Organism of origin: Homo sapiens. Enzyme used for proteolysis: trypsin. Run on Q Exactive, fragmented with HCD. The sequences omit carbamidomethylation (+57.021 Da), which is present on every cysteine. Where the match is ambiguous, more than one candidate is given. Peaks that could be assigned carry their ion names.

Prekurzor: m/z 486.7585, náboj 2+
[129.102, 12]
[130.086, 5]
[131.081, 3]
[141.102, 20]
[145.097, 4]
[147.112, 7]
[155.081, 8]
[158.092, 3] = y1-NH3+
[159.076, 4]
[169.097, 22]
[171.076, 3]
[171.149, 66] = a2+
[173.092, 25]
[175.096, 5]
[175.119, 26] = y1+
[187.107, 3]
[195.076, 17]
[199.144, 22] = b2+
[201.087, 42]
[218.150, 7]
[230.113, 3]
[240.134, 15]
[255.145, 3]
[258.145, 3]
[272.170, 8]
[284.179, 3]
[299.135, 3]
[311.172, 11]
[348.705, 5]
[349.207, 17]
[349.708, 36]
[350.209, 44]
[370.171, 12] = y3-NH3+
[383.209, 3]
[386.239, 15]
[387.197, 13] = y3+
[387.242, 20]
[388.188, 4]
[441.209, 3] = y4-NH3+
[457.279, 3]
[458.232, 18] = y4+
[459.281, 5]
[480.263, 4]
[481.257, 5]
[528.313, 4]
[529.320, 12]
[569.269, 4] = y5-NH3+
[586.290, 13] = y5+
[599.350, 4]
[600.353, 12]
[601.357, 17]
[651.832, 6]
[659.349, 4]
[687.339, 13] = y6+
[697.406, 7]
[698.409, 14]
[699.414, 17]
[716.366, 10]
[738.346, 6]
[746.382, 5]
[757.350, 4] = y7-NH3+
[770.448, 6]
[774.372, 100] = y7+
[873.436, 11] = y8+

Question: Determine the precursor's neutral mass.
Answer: In daltons, 971.502, from (m/z − 1.00728) × 2.

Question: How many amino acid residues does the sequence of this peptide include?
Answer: It has 9 residues.

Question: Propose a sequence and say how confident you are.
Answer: VVSTQAPDR
Probability correct: 99%
Next best: -